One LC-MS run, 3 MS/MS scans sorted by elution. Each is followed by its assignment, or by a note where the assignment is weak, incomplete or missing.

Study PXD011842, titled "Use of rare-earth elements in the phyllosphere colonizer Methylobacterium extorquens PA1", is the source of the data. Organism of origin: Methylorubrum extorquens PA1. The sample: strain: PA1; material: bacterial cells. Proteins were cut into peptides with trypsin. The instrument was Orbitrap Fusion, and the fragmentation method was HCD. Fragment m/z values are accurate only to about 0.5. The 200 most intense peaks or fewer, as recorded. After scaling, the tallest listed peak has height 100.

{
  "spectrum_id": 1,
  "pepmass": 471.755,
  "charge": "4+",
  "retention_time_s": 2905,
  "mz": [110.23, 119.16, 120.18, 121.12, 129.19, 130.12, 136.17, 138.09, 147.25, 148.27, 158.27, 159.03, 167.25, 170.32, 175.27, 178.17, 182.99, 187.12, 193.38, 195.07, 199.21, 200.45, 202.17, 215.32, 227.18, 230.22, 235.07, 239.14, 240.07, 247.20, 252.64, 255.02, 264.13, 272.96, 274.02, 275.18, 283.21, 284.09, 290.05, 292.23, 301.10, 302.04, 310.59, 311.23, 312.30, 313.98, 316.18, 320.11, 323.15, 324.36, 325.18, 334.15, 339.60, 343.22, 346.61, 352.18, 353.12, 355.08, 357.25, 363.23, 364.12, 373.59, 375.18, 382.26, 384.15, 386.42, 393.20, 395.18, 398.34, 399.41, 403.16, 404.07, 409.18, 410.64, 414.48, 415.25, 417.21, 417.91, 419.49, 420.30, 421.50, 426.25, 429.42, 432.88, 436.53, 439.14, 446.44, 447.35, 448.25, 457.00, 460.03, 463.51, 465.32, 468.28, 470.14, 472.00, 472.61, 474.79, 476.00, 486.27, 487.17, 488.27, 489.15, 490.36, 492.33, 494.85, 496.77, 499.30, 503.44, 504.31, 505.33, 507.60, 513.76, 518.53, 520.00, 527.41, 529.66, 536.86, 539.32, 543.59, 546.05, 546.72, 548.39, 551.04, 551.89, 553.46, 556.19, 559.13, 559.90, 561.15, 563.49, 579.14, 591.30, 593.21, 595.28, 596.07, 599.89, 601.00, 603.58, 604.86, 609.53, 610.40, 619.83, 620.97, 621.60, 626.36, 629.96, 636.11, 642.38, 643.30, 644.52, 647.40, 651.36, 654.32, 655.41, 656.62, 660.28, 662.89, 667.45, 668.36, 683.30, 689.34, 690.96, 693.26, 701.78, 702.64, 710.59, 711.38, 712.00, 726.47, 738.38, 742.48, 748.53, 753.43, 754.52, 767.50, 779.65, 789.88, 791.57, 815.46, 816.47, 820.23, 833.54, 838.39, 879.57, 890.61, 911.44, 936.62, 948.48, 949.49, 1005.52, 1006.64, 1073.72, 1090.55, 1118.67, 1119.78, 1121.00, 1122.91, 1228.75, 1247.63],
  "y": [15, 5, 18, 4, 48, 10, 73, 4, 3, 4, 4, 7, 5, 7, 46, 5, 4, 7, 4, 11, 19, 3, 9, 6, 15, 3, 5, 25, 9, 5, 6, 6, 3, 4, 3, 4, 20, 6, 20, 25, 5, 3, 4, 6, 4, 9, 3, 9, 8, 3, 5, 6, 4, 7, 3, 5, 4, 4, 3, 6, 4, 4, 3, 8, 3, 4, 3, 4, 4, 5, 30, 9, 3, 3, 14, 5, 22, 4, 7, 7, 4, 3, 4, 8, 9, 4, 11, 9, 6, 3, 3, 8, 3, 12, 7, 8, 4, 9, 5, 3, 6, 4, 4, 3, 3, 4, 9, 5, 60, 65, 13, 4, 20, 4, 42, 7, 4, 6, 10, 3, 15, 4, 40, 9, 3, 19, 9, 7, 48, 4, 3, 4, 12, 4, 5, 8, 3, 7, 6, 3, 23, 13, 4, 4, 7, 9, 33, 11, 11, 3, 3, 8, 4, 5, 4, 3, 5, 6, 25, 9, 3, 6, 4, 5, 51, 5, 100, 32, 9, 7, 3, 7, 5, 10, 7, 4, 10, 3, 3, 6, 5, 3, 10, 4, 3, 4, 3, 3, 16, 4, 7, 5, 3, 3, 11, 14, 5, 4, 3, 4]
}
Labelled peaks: 710.59 is y12(2+) | 136.17 is Imm-Y | 504.31 is y4 | 503.44 is b9(2+) | 559.90 is b10(2+) | 175.27 is y1 | 520.00 is y13(3+) | 403.16 is y3 | 667.45 is y5 | 609.53 is b11(2+) | 417.21 is b7(2+) | 290.05 is y2 | 199.21 is a2 | 553.46 is y14(3+) | 948.48 is b8 | 110.23 is Imm-H | 227.18 is b2 | 505.33 is y4 iso1 | 591.30 is y15(3+) | 1118.67 is b10 | 833.54 is b7 | 474.79 is b8(2+) | 551.04 is b10-H2O(2+) | 668.36 is y5 iso1 | 202.17 is y3(2+) | 404.07 is y3 iso1 | 1005.52 is b9 | 1006.64 is b9 iso1 | 949.49 is b8 iso1 | 936.62 is y8 | 465.32 is b4 | 879.57 is y7
Peptide: LLTHPDRN(deam)GIVYTLDR [almost certain, 98%]
Theoretical neutral mass: 1882.9901 Da
Cleavages seen: 13 of 15

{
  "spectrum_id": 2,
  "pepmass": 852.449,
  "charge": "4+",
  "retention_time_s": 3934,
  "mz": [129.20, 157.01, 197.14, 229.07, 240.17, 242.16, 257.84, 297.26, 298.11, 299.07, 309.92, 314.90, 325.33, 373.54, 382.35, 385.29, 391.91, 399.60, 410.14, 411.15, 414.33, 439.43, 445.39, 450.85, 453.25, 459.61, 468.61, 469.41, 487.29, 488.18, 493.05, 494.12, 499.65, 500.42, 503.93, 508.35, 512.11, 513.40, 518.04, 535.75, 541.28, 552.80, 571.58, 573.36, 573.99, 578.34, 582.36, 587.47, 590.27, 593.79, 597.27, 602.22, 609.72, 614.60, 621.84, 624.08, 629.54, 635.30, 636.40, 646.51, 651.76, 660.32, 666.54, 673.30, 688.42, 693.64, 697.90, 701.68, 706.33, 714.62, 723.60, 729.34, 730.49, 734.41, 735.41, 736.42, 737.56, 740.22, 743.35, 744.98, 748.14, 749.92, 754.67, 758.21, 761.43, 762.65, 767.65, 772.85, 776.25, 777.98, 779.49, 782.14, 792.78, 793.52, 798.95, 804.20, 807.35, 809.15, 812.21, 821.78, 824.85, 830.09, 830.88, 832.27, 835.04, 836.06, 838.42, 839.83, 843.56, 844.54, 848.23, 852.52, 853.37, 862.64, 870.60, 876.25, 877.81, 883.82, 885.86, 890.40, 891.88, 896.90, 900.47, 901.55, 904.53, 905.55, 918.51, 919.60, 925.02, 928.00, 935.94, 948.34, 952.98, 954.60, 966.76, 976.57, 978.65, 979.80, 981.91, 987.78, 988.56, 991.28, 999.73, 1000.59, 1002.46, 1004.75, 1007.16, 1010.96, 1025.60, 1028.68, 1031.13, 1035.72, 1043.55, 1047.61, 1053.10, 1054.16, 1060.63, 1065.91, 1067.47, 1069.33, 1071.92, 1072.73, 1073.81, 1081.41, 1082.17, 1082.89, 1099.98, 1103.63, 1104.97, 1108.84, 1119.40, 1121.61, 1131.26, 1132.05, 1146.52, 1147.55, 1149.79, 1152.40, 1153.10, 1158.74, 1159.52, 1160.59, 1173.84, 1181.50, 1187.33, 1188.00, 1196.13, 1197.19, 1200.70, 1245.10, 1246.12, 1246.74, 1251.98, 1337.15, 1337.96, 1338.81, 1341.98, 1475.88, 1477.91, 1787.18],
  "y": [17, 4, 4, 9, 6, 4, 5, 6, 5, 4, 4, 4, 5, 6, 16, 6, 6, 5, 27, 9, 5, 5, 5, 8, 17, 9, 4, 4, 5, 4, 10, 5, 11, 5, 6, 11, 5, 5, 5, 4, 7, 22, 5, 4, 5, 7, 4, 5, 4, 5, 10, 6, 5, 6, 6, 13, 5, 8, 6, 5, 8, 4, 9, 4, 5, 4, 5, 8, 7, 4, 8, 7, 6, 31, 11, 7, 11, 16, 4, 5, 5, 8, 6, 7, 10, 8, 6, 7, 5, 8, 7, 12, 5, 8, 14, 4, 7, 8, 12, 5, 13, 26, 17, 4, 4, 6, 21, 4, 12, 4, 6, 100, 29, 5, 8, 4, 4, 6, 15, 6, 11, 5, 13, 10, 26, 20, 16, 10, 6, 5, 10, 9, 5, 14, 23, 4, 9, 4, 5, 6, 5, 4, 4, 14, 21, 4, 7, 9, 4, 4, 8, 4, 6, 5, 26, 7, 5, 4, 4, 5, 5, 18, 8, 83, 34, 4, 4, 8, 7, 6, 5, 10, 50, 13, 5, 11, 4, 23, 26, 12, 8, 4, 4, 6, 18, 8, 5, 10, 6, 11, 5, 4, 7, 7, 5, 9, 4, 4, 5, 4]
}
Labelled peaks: 1081.41 is y20(2+) | 734.41 is b9 | 410.14 is b5 | 904.53 is y8 | 830.09 is y23(3+) | 1152.40 is b24(2+) | 966.76 is y17(2+) | 1002.46 is b21(2+) or y18(2+) | 1187.33 is y22-H2O(2+) or b25(2+) | 129.20 is y1-H2O | 918.51 is b11 | 900.47 is b11-H2O | 735.41 is b9 iso1 | 1245.10 is y23(2+) | 508.35 is b12(2+) | 919.60 is b11 iso1 | 411.15 is b5 iso1 | 651.76 is b15(2+) | 1103.63 is y10 | 635.30 is b8 | 1251.98 is b26(2+) | 807.35 is y7 | 1337.15 is y25(2+) | 1200.70 is y11-H2O | 1146.52 is b13 | 660.32 is y6
Peptide: SGAGHPGAVPSPMVGTAYLRPSPDAKPFIEIGTK as its M+1 isotope [highly likely, 90%]
Theoretical neutral mass: 3404.7551 Da
Cleavages seen: 13 of 33
Protein's organism: Methylorubrum extorquens

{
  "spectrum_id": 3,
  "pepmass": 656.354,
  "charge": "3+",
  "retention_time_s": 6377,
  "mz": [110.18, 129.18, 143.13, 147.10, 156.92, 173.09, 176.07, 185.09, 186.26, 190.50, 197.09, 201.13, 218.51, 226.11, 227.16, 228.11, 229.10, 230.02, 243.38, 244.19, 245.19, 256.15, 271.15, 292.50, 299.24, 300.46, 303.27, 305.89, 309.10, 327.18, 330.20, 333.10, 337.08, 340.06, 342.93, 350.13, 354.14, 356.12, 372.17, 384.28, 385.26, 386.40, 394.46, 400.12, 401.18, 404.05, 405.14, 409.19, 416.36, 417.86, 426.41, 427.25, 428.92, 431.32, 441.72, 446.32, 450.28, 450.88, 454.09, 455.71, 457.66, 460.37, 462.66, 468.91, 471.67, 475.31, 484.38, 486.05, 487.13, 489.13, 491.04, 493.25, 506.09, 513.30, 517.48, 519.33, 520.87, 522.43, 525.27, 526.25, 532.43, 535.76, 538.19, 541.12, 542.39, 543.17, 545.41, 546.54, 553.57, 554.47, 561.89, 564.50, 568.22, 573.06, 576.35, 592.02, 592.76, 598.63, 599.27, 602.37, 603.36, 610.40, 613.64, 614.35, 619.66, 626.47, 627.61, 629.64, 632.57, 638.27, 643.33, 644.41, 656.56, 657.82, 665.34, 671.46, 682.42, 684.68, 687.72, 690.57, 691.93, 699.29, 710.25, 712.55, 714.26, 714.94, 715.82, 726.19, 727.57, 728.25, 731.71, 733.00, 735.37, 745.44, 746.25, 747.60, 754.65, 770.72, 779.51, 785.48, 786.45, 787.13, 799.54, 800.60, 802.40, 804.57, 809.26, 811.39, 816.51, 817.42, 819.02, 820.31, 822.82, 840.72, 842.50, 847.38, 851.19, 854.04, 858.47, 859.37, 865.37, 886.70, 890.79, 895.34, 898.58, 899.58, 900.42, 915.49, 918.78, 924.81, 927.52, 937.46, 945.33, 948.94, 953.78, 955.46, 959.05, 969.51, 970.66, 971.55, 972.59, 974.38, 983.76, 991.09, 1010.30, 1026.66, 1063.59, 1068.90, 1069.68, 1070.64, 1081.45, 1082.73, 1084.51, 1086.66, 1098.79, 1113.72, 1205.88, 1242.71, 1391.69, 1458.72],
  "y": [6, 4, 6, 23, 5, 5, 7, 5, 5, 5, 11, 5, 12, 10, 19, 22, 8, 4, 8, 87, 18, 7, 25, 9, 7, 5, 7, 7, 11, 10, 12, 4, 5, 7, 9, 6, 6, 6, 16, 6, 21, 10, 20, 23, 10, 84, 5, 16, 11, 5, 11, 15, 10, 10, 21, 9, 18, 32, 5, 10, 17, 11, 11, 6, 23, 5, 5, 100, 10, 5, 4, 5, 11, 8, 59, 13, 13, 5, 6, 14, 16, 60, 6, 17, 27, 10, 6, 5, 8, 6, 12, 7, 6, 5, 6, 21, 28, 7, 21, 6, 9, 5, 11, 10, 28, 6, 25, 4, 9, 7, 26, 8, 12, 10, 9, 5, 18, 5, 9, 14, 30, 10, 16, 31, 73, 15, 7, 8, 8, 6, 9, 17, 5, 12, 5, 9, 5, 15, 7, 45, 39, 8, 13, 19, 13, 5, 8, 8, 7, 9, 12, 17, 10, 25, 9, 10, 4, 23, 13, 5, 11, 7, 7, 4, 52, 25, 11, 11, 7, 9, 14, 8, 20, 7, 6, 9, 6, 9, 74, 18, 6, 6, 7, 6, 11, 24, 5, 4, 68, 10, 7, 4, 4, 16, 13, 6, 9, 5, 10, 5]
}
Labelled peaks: 486.05 is b9(2+) | 244.19 is y2 | 970.66 is b9 | 714.26 is y7 | 1069.68 is b10 | 535.76 is b10(2+) | 898.58 is y9 or y18(2+) | 785.48 is y8 | 712.55 is b14(2+) | 643.33 is y6 | 627.61 is b12(2+) | 147.10 is y1 | 592.02 is b11(2+) | 971.55 is b9 iso1 | 416.36 is y4 | 1070.64 is b10 iso1 | 644.41 is y6 iso1 | 684.68 is y14(2+) | 671.46 is b6
Peptide: (carb)-KLGEEAVEAVIAAVQGDPK [about even, 45%]; else K(carb)LGEEAVEAVIAAVQGDPK [less likely, 10%]
Positional isomers that this scan does not fully resolve.